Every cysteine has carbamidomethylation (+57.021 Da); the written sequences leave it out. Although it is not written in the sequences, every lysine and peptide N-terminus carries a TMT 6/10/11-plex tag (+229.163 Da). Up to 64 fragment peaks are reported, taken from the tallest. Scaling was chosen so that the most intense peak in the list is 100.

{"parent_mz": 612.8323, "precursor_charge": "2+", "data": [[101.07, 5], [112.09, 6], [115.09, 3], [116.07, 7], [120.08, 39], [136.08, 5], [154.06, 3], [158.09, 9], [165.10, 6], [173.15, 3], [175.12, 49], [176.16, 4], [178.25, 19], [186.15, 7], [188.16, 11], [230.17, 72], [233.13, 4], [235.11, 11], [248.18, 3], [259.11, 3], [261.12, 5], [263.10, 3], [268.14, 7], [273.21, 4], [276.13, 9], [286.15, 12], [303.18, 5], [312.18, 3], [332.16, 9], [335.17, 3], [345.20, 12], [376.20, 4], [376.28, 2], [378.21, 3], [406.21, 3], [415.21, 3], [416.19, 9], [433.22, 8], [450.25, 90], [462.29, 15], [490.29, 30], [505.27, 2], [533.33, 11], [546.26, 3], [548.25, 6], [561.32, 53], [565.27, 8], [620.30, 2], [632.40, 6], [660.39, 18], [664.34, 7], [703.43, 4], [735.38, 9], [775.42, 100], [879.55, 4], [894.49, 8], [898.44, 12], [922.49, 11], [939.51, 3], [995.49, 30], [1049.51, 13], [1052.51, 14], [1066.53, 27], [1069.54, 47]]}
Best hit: PYAVDFQR
Estimated probability: 0.99
Modified residues: only the fixed ones
Molecular formula: C54[13C]4H86N13[15N]O15
Explained intensity: 68%
Backbone bonds with an ion: 7 of 7
Source protein: 1,4-alpha-glucan-branching enzyme (GBE1, Q04446)
Residues: 40-47
Observed mass: 1223.650 Da
Peak assignments: imm. Q 101.07, imm. R-NH3 112.09, imm. F 120.08, imm. Y 136.08, y(1)-NH3 158.09, y(1) 175.12, intact tag 230.17, internal YA 235.11, internal DF 263.10, internal FQ 276.13, y(2)-NH3 286.15, y(2) 303.18, y(3)-NH3 433.22, y(3) 450.25, a(2) 462.29, b(2) 490.29, a(3) 533.33, y(4)-NH3 548.25, b(3) 561.32, y(4) 565.27, a(4) 632.40, b(4) 660.39, y(5) 664.34, y(6) 735.38, b(5) 775.42, a(6) 894.49, y(7) 898.44, b(6) 922.49

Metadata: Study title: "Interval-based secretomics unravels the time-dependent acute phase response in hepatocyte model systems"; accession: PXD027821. The origin of the sample is Homo sapiens. Conditions of this sample: material: secretome (cell culture supernatant). The peptides come from proteins digested with trypsin. The mass spectrometer used for acquisition was Q Exactive.